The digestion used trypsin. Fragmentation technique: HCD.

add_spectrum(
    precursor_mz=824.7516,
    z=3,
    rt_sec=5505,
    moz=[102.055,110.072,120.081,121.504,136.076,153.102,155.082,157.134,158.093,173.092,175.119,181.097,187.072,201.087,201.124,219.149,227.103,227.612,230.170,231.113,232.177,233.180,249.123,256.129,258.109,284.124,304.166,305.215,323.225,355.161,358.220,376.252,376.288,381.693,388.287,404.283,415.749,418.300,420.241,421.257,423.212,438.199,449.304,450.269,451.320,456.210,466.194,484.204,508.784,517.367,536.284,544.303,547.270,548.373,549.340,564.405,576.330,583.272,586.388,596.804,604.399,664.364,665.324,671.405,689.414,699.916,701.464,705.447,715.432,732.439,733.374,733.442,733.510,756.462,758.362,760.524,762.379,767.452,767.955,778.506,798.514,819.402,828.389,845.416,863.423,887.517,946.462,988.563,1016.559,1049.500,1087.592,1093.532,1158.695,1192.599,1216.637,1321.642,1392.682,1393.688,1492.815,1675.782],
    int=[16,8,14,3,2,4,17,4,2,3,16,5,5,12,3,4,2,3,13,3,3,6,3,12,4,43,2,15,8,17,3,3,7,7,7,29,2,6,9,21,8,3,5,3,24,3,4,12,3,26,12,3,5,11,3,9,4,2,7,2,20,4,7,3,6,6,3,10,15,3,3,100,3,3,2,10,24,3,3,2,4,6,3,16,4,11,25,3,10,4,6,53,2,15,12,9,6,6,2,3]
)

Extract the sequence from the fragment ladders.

The 3+ precursor at m/z 824.7516 corresponds to a neutral mass of 2471.233 Da.

From the C-terminus, the y series, with water plus one proton (19.018) as its origin:
y1 175.119: +156.101 = R
y3 421.257: +246.138 = a gap, perhaps F + V
y4 536.284: +115.027 = D
y5 665.324: +129.040 = E
y6 762.379: +97.055 = P
y7 863.423: +101.044 = T
From: last y ion; to: whole peptide (MH+); difference: 1608.82 = a stretch that the mass alone does not identify

b series read N-terminus first; origin at a proton (1.007):
b1 404.283: +403.276 = V with the terminal +304.21
b2 517.367: +113.084 = L/I
b3 604.399: +87.032 = S
b4 733.442: +129.043 = E
b6 887.517: +154.075 = a gap, perhaps G + P
b7 1016.559: +129.042 = E
b8 1087.592: +71.033 = A
b9 1216.637: +129.045 = E

Across the two ladders, b 1216.637 to the complement of y 863.423: 393.19 = a stretch that the mass alone does not identify

These singly charged ions give only part of the sequence: [TMTpro]-VLSE[154.075]EAE[393.19]TPED[246.138]R. L stands for leucine or isoleucine, which have the same mass.

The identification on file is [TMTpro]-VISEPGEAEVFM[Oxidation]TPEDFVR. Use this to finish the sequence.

PG accounts for the 154.075 gap (calc. 154.074).
VFM[Oxidation] accounts for the 393.19 gap (calc. 393.172).
FV accounts for the 246.138 gap (calc. 246.137).
The whole peptide comes to 2471.221 Da, against 2471.233 measured.

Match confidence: 99%
Fragment annotation: [(175.119, "y1 +R"), (421.257, "y3 +FV"), (536.284, "y4 +D"), (665.324, "y5 +E"), (762.379, "y6 +P"), (381.693, "y6^2"), (863.423, "y7 +T"), (404.283, "b1 +[TMTpro]-V"), (517.367, "b2 +I"), (604.399, "b3 +S"), (733.442, "b4 +E"), (887.517, "b6 +PG"), (1016.559, "b7 +E"), (1087.592, "b8 +A"), (1216.637, "b9 +E"), (158.093, "y1-NH3"), (845.416, "y7-H2O"), (423.212, "y7-H2O^2"), (946.462, "y8-CH4SO"), (1093.532, "y9-CH4SO"), (1192.599, "y10-CH4SO"), (1321.642, "y11-CH4SO"), (1392.682, "y12-CH4SO"), (586.388, "b3-H2O"), (715.432, "b4-H2O"), (376.288, "a1"), (705.447, "a4"), (988.563, "a7"), (155.082, "internal PG"), (173.092, "internal EA-CO"), (187.072, "internal GE"), (201.087, "internal EA"), (201.124, "internal IS"), (227.103, "internal EP"), (258.109, "internal GEA"), (284.124, "internal EPG"), (355.161, "internal PGEA"), (484.204, "internal PGEAE"), (583.272, "internal PGEAEV"), (102.055, "Imm-E"), (120.081, "Imm-F"), (305.215, "whole tag"), (1393.688, "y12-CH4SO+i")]